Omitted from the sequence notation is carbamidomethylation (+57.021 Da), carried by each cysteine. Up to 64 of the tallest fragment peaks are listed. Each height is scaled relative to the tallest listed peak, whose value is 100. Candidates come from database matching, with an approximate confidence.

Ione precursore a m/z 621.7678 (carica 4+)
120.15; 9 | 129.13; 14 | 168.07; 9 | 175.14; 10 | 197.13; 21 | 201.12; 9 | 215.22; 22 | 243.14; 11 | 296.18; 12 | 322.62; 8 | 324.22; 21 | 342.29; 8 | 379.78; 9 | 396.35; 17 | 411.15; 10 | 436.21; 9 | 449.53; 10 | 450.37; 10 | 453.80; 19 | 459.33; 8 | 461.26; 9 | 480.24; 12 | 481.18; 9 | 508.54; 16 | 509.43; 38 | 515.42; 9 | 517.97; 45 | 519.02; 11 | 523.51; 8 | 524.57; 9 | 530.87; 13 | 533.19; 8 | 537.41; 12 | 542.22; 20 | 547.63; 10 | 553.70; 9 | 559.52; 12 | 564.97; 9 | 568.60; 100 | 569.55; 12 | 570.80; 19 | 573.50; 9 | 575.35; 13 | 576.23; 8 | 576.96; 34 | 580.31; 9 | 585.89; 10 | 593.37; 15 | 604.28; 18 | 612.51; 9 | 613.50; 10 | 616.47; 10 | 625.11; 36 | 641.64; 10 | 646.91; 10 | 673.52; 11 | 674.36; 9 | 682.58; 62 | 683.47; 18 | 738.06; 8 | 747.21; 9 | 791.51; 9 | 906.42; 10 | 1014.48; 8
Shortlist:
1. KAT[Phospho]VS[Phospho]PGPHAGEAEPPSRVNS[Phospho]R, 0.65
2. KAT[Phospho]VS[Phospho]PGPHAGEAEPPS[Phospho]RVNSR, 0.20
3. KATVS[Phospho]PGPHAGEAEPPS[Phospho]RVNS[Phospho]R, 0.05
Interpreted peaks under the best match:
175.14 y1
342.29 y2
480.24 b4
517.97 b9²⁺
533.19 b11-H3PO4²⁺
553.70 b10²⁺
612.51 y11-H3PO4²⁺
613.50 y5-H3PO4 or y17³⁺
646.91 b12²⁺
682.58 b13²⁺

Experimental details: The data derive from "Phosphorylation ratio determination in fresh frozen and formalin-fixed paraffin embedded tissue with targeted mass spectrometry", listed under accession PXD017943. Organism(s): Homo sapiens. Conditions of this sample: material: fresh frozen brain tissue; clinical group: normal brain. The instrument was Orbitrap Fusion Lumos. Fragment m/z values are accurate only to about 0.5.